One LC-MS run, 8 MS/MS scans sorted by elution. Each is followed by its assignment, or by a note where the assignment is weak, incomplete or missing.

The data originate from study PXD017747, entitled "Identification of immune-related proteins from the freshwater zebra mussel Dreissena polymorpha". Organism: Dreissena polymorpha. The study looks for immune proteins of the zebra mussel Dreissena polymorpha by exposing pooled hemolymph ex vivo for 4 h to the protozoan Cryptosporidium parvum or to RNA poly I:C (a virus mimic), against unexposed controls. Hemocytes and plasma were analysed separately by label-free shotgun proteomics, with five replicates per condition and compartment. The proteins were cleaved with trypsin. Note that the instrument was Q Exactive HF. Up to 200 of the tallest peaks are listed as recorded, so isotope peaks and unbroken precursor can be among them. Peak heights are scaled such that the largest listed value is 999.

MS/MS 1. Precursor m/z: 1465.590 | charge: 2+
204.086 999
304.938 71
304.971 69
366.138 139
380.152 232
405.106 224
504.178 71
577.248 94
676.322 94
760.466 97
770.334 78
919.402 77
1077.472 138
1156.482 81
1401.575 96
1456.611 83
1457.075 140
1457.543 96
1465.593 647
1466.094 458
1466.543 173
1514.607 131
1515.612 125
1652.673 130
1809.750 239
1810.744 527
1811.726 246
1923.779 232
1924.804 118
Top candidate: C[+57.0215]EDVDEC[+57.0215]VIGTHNC[+57.0215]YGTNEVC[+57.0215]QNR picked at isotope +1 - 90%
Bond coverage: 8 of 23
From protein: EGF-like domain-containing protein (DPMN_004896, A0A9D4MSG1)
Measured neutral mass: 2929.165 Da (M+1 peak)
Marked peaks:
  577.248 y4+
  676.322 y5+
  919.402 y7+
  1077.472 y9+
  1514.607 y12+
  1809.750 y15+
  405.106 b3+
  504.178 b4+
  1515.612 y12+ M+1
  1810.744 y15+ M+1

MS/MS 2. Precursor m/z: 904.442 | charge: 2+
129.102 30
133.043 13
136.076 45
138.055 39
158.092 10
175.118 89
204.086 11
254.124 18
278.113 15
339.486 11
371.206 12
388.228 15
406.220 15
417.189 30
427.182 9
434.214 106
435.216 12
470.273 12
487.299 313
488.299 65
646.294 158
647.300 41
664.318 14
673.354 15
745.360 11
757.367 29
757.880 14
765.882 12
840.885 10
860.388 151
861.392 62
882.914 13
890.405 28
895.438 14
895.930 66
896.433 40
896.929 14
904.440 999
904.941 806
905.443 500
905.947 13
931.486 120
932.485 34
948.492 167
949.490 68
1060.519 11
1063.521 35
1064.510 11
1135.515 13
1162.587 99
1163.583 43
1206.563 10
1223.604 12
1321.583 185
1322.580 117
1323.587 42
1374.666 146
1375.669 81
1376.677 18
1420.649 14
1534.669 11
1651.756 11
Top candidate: YNRPDVDFQADVGGVR - 75%; or another sequence or form - 25%
Measured neutral mass: 1806.869 Da
Marked peaks:
  175.118 y1+
  388.228 y4+
  487.299 y5+
  673.354 y7+
  948.492 y9+
  1063.521 y10+
  1162.587 y11+
  1374.666 y13+
  765.882 y14++
  278.113 b2+
  434.214 b3+
  646.294 b5+
  745.360 b6+
  860.388 b7+
  1135.515 b9+
  1206.563 b10+
  1321.583 b11+
  1420.649 b12+
  1534.669 b14+
  158.092 y1-NH3+
  371.206 y4-NH3+
  470.273 y5-NH3+
  757.367 y14-NH3++
  417.189 b3-NH3+
  406.220 a3+
  895.438 p-H2O++
  895.930 p-NH3++
  904.440 p++
  427.182 int PDVD
  136.076 Y immonium
  435.216 b3+ M+1
  488.299 y5+ M+1
  647.300 b5+ M+1
  861.392 b7+ M+1
  896.433 p-NH3++ M+1
  896.929 p-NH3++ M+2
  904.941 p++ M+1
  905.443 p++ M+2
  905.947 p++ M+3
  949.490 y9+ M+1
  1163.583 y11+ M+1
  1322.580 b11+ M+1
  1323.587 b11+ M+2
  1375.669 y13+ M+1
  1376.677 y13+ M+2

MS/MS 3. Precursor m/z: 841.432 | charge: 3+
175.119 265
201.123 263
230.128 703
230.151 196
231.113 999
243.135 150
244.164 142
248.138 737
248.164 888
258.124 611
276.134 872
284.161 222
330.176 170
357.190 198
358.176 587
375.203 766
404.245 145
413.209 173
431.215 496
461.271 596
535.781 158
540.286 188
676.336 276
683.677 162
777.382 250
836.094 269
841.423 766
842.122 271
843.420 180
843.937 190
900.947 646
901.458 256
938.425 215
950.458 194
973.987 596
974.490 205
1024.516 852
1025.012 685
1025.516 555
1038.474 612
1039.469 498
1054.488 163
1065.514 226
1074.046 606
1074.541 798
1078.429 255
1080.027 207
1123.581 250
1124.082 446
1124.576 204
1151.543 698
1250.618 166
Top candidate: QFVVTFNHEDRPGFVSTVGGVTK picked at isotope +1 - 90%
Bond coverage: 5 of 22
From protein: Uncharacterized protein (DPMN_105037, A0A9D4HGB3)
Measured neutral mass: 2521.274 Da (M+1 peak)
Marked peaks:
  461.271 y5+
  973.987 y18++
  1024.516 y19++
  1074.046 y20++
  1123.581 y21++
  276.134 b2+
  375.203 b3+
  230.151 y2-H2O+
  258.124 b2-H2O+
  357.190 b3-H2O+
  358.176 b3-NH3+
  248.138 a2+
  201.123 int VT
  974.490 y18++ M+1
  1025.012 y19++ M+1
  1025.516 y19++ M+2
  1074.541 y20++ M+1
  1124.082 y21++ M+1
  1124.576 y21++ M+2

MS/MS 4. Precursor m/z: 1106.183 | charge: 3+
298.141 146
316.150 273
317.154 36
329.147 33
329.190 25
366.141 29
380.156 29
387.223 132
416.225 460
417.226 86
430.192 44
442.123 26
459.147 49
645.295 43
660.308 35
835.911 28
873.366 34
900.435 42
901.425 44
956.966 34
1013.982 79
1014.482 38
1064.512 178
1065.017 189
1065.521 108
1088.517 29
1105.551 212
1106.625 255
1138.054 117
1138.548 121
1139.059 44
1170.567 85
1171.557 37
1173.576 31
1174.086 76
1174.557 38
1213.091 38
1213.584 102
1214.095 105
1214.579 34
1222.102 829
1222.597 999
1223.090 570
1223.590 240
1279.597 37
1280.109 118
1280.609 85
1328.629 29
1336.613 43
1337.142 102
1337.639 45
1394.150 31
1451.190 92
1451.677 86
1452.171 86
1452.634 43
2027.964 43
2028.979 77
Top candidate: VTDVNDNDPAFTNIEENTRPSVLENDSPGR picked at isotope +1 - 98%
Bond coverage: 17 of 29
From protein: Cadherin domain-containing protein (DPMN_035204, A0A9D4MA46)
Measured neutral mass: 3315.527 Da (M+1 peak)
Marked peaks:
  329.190 y3+
  416.225 y4+
  645.295 y6+
  1170.567 y11+
  835.911 y15++
  900.435 y16++
  956.966 y17++
  1013.982 y18++
  1064.512 y19++
  1138.054 y20++
  1173.576 y21++
  1222.102 y22++
  1279.597 y23++
  1336.613 y24++
  1394.150 y25++
  1451.190 y26++
  316.150 b3+
  873.366 b8+
  1213.091 y22-H2O++
  1213.584 y22-NH3++
  298.141 b3-H2O+
  329.147 int DVN
  430.192 int TDVN
  459.147 int NDND
  317.154 b3+ M+1
  417.226 y4+ M+1
  1014.482 y18++ M+1
  1065.017 y19++ M+1
  1065.521 y19++ M+2
  1138.548 y20++ M+1
  1139.059 y20++ M+2
  1174.086 y21++ M+1
  1214.095 y22-NH3++ M+1
  1222.597 y22++ M+1
  1223.090 y22++ M+2
  1223.590 y22++ M+3
  1280.109 y23++ M+1
  1280.609 y23++ M+2

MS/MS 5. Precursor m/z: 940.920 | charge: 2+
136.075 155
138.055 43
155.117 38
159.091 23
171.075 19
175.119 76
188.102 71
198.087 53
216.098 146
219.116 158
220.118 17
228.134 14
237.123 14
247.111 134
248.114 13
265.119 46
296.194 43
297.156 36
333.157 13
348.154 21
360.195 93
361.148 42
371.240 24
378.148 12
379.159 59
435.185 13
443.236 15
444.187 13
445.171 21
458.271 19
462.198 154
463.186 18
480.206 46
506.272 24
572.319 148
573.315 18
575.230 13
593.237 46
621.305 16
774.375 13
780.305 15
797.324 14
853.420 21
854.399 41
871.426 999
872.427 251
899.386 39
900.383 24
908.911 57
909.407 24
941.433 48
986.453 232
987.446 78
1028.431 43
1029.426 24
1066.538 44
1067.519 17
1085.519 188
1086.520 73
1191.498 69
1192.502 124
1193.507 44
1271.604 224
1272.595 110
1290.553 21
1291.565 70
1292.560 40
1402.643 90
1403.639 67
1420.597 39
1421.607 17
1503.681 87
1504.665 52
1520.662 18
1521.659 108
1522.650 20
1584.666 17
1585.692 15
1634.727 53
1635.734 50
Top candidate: M[+15.9949]VLTEVYEC[+57.0215]C[+57.0215]VGFTR picked at isotope +1 - 85%; or another sequence or form - 15%
Bond coverage: 7 of 14
Measured neutral mass: 1879.825 Da (M+1 peak)
Marked peaks:
  175.119 y1+
  899.386 y7+
  1028.431 y8+
  1191.498 y9+
  1290.553 y10+
  1520.662 y12+
  247.111 b2+
  360.195 b3+
  443.236 b4-H2O+
  219.116 a2+
  136.075 Y immonium
  220.118 a2+ M+1
  248.114 b2+ M+1
  900.383 y7+ M+1
  1029.426 y8+ M+1
  1192.502 y9+ M+1
  1193.507 y9+ M+2
  1291.565 y10+ M+1
  1292.560 y10+ M+2
  1521.659 y12+ M+1
  1522.650 y12+ M+2

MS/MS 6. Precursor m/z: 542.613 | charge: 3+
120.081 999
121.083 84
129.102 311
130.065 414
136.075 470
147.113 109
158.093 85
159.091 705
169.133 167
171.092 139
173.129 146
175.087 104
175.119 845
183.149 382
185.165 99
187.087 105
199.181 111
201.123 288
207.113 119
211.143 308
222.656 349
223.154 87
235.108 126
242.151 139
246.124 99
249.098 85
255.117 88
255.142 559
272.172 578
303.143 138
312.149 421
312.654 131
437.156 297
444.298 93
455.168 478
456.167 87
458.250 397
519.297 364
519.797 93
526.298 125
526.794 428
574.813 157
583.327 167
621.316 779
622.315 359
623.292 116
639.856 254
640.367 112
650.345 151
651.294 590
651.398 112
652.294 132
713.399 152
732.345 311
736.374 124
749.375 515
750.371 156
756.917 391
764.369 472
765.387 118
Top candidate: W[+15.9949]DHPVLLQYWPR - 50%; or WDH[+15.9949]PVLLQYWPR - 25%; or another sequence or form - 25%
Too few site-determining ions to place the modification firmly.
Measured neutral mass: 1624.817 Da
Marked peaks, taking the likeliest candidate:
  175.119 y1+
  272.172 y2+
  458.250 y3+
  621.316 y4+
  749.375 y5+
  455.168 b3+
  651.294 b5+
  764.369 b6+
  158.093 y1-NH3+
  255.142 y2-NH3+
  732.345 y5-NH3+
  437.156 b3-H2O+
  175.087 a1+
  623.292 a5+
  736.374 a6+
  242.151 int LQ
  136.075 Y immonium
  159.091 W immonium
  456.167 b3+ M+1
  622.315 y4+ M+1
  652.294 b5+ M+1

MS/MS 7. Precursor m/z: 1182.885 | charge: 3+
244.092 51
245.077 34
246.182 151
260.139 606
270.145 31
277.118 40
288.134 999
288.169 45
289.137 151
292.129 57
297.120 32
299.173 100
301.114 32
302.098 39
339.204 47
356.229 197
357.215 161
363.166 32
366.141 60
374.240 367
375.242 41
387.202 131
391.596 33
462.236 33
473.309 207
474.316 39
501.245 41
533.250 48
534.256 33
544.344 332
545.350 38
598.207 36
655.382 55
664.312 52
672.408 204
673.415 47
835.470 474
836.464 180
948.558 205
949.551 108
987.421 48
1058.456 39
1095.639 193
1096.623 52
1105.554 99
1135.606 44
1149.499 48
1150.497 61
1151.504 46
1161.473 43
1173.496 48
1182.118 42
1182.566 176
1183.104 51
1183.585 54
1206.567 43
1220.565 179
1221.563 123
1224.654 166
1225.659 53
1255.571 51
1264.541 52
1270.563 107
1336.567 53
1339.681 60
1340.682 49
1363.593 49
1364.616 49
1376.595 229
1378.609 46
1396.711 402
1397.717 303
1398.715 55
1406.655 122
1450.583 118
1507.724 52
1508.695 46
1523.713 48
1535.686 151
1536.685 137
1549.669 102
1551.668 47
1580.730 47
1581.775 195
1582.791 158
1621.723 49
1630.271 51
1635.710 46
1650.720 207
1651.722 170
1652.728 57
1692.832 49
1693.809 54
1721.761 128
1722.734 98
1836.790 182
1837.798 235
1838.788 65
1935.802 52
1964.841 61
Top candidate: TWVNYGLDRDWEDADQGQGDEFLYQAVQVK picked at isotope +1 - 98%
Bond coverage: 23 of 29
Measured neutral mass: 3545.633 Da (M+1 peak)
Marked peaks:
  246.182 y2+
  374.240 y3+
  473.309 y4+
  544.344 y5+
  672.408 y6+
  835.470 y7+
  948.558 y8+
  1095.639 y9+
  1224.654 y10+
  1339.681 y11+
  1396.711 y12+
  1581.775 y14+
  288.134 b2+
  387.202 b3+
  501.245 b4+
  664.312 b5+
  1105.554 b9+
  1220.565 b10+
  1406.655 b11+
  1535.686 b12+
  1650.720 b13+
  1721.761 b14+
  1836.790 b15+
  1964.841 b16+
  1161.473 b20++
  356.229 y3-H2O+
  357.215 y3-NH3+
  655.382 y6-NH3+
  1507.724 y13-NH3+
  1692.832 y15-NH3+
  260.139 a2+
  244.092 int DQ
  245.077 int ED
  277.118 int EF
  292.129 int YQ
  299.173 int QAV
  301.114 int DQG
  302.098 int DAD
  363.166 int YQA
  462.236 int YQAV
  289.137 b2+ M+1
  375.242 y3+ M+1
  474.316 y4+ M+1
  545.350 y5+ M+1
  673.415 y6+ M+1
  1221.563 b10+ M+1
  1225.659 y10+ M+1
  1340.682 y11+ M+1
  1397.717 y12+ M+1
  1398.715 y12+ M+2
  1536.685 b12+ M+1
  1582.791 y14+ M+1
  1651.722 b13+ M+1
  1652.728 b13+ M+2
  1837.798 b15+ M+1
  1838.788 b15+ M+2

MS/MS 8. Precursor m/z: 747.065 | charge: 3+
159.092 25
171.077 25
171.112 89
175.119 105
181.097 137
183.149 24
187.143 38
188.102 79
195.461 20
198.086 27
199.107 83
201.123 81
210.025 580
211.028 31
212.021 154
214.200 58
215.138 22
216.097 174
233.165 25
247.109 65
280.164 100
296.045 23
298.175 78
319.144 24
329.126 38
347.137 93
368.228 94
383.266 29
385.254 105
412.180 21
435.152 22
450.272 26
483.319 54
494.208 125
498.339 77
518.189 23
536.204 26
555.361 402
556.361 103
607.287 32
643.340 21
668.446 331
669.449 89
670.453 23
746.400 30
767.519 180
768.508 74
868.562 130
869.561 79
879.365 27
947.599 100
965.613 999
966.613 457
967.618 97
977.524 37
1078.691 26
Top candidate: NTMFIDSSYTIPTVIGLPLR picked at isotope +1 - 99%
Bond coverage: 13 of 19
From protein: Vitellinogen open beta-sheet domain-containing protein (DPMN_105046, A0A9D4HE49)
Measured neutral mass: 2238.173 Da (M+1 peak)
Marked peaks:
  175.119 y1+
  385.254 y3+
  498.339 y4+
  555.361 y5+
  668.446 y6+
  767.519 y7+
  868.562 y8+
  965.613 y9+
  483.319 y9++
  1078.691 y10+
  216.097 b2+
  347.137 b3+
  494.208 b4+
  607.287 b5+
  368.228 y3-NH3+
  947.599 y9-H2O+
  198.086 b2-H2O+
  329.126 b3-H2O+
  879.365 b8-NH3+
  188.102 a2+
  319.144 a3+
  171.112 int IG
  181.097 int PT-H2O
  187.143 int TI-CO
  199.107 int PT
  201.123 int TV
  215.138 int TI
  280.164 int PTV-H2O
  298.175 int PTV
  383.266 int VIGL
  556.361 y5+ M+1
  669.449 y6+ M+1
  670.453 y6+ M+2
  869.561 y8+ M+1
  966.613 y9+ M+1
  967.618 y9+ M+2